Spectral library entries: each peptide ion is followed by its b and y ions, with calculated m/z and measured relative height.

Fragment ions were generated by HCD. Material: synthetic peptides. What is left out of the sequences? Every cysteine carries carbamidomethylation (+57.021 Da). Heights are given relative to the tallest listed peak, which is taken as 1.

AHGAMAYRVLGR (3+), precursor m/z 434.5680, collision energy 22
1. 175.12 <0.004> y1
2. 209.10 <0.250> b2
3. 232.14 <0.004> y2
4. 266.12 <0.018> b3
5. 337.16 <0.005> b4
6. 345.22 <0.005> y3
7. 382.23 <0.002> y6++
8. 417.75 <0.007> y7++
9. 429.71 <0.006> b8++
10. 444.29 <0.008> y4
11. 468.20 <0.003> b5
12. 483.27 <0.019> y8++
13. 518.79 <0.043> y9++
14. 535.78 <0.004> b10++
15. 539.24 <0.005> b6
16. 547.30 <1.000> y10++
17. 564.29 <0.002> b11++
18. 615.83 <0.016> y11++

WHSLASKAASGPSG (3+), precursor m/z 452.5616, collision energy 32
1. 163.07 <0.089> y2
2. 260.12 <0.150> y3
3. 324.15 <1.000> b2
4. 411.18 <0.149> b3
5. 416.71 <0.019> y10++
6. 441.24 <0.058> b8++
7. 476.75 <0.057> b9++
8. 516.77 <0.021> y12++
9. 524.26 <0.097> b4
10. 548.78 <0.244> b11++
11. 595.30 <0.272> b5
12. 682.33 <0.218> b6
13. 832.42 <0.021> y10

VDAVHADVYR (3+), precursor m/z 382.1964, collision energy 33
1. 175.12 <0.225> y1
2. 215.10 <0.070> b2
3. 219.13 <0.003> y3++
4. 261.64 <0.002> b5++
5. 286.14 <0.060> b3
6. 338.18 <0.063> y2
7. 380.69 <1.000> y6++
8. 430.22 <0.071> y7++
9. 437.25 <0.408> y3
10. 465.74 <0.034> y8++
11. 522.27 <0.008> b5
12. 523.26 <0.071> y9++
13. 552.28 <0.326> y4
14. 593.30 <0.006> b6
15. 623.31 <0.884> y5
16. 708.33 <0.016> b7
17. 760.37 <0.455> y6
18. 859.44 <0.042> y7

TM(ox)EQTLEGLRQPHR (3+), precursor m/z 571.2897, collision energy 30
1. 175.12 <0.075> y1
2. 249.09 <0.107> b2
3. 378.13 <0.025> b3
4. 409.23 <0.022> y3
5. 432.25 <0.076> y7++
6. 496.77 <0.045> y8++
7. 537.29 <0.020> y4
8. 553.31 <0.071> y9++
9. 603.84 <0.210> y10++
10. 667.87 <0.269> y11++
11. 732.39 <1.000> y12++
12. 769.38 <0.010> b13++
13. 805.91 <0.060> y13++

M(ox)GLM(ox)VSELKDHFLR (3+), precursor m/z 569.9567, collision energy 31
1. 175.12 <0.260> y1
2. 205.06 <0.345> b2
3. 286.67 <0.153> y4++
4. 288.20 <0.092> y2
5. 318.15 <0.427> b3
6. 344.18 <0.101> y5++
7. 408.23 <0.161> y6++
8. 435.27 <0.197> y3
9. 464.77 <0.438> y7++
10. 465.18 <0.115> b4
11. 529.29 <0.113> y8++
12. 572.33 <0.551> y4
13. 572.81 <0.956> y9++
14. 622.34 <0.929> y10++
15. 687.36 <0.706> y5
16. 695.86 <1.000> y11++
17. 710.83 <0.034> b12++
18. 752.40 <0.289> y12++
19. 780.33 <0.038> b7
20. 780.91 <0.438> y13++
21. 815.45 <0.279> y6
22. 928.54 <0.135> y7
23. 1057.58 <0.066> y8
24. 1144.61 <0.167> y9
25. 1243.68 <0.039> y10

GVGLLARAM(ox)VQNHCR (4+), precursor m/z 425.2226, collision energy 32
1. 157.10 <0.382> b2
2. 175.12 <0.185> y1
3. 214.12 <0.111> b3
4. 236.61 <0.146> y3++
5. 293.63 <0.038> y4++
6. 335.15 <0.205> y2
7. 420.20 <0.065> y10+++
8. 457.90 <0.238> y11+++
9. 472.21 <0.276> y3
10. 495.59 <0.090> y12+++
11. 514.60 <0.158> y13+++
12. 586.25 <0.506> y4
13. 594.28 <0.125> y9++
14. 629.80 <0.574> y10++
15. 686.34 <1.000> y11++
16. 714.31 <0.235> y5
17. 813.38 <0.088> y6

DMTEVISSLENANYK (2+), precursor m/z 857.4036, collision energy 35
1. 147.11 <0.409> y1
2. 247.07 <0.615> b2
3. 310.18 <0.261> y2
4. 348.12 <0.314> b3
5. 424.22 <0.455> y3
6. 477.16 <0.489> b4
7. 495.26 <0.244> y4
8. 609.30 <0.553> y5
9. 738.34 <0.393> y6
10. 851.43 <0.090> y7
11. 938.46 <0.460> y8
12. 1025.49 <1.000> y9
13. 1138.57 <0.966> y10
14. 1237.64 <0.221> y11

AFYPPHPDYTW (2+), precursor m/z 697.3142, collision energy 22
1. 205.10 <0.205> y1
2. 219.11 <0.325> b2
3. 306.14 <0.094> y2
4. 382.18 <0.194> b3
5. 469.21 <0.006> y3
6. 479.23 <0.012> b4
7. 506.73 <0.109> y8++
8. 588.26 <0.457> y9++
9. 661.80 <0.032> y10++
10. 681.29 <0.056> y5
11. 713.34 <0.034> b6
12. 818.35 <0.021> y6
13. 915.40 <0.065> y7
14. 925.42 <0.010> b8
15. 1012.45 <1.000> y8
16. 1088.48 <0.064> b9
17. 1175.52 <0.252> y9
18. 1189.53 <0.191> b10